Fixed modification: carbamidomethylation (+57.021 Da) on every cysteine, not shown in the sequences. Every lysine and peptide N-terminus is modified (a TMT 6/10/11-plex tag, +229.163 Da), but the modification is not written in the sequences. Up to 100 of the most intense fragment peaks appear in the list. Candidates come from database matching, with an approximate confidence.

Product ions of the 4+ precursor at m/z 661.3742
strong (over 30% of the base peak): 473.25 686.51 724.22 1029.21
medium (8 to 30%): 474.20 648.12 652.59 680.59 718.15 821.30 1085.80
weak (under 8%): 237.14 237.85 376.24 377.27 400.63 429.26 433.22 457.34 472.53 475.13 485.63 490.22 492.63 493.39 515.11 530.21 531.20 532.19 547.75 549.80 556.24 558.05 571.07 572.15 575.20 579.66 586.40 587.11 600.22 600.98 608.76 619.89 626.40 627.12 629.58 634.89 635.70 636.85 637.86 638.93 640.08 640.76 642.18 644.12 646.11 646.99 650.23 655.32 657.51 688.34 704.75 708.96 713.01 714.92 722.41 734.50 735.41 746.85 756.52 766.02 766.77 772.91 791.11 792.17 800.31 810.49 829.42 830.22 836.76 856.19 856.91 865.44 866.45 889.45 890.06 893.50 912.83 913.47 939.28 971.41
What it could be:
1) NETIILANTENTELRDLPK: almost certain, 99%
Modified residues: only the fixed ones | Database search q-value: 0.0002 | Neutral mass: 2641.468 Da
Fragment matches: 376.24 (y1), 377.27 (y1 M+1), 473.25 (y2 or b2), 586.40 (y3), 652.59 (y15^3), 718.15 (y17-H2O^3), 724.22 (y17^3), 800.31 (b5), 821.30 (y12-H2O^2 or y12-NH3^2), 865.44 (y13^2), 1029.21 (b16^2), 1085.80 (y17^2 or b17^2)

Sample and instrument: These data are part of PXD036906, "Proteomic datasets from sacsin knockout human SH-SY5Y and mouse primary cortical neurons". Origin (species): Mus musculus. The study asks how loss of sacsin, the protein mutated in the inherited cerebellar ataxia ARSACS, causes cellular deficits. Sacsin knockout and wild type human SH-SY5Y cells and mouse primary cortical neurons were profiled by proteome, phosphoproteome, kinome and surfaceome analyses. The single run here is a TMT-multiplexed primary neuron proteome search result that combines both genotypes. Digestion protease: trypsin. The experiment used CID for fragmentation. Fragment tolerance: 0.5 m/z.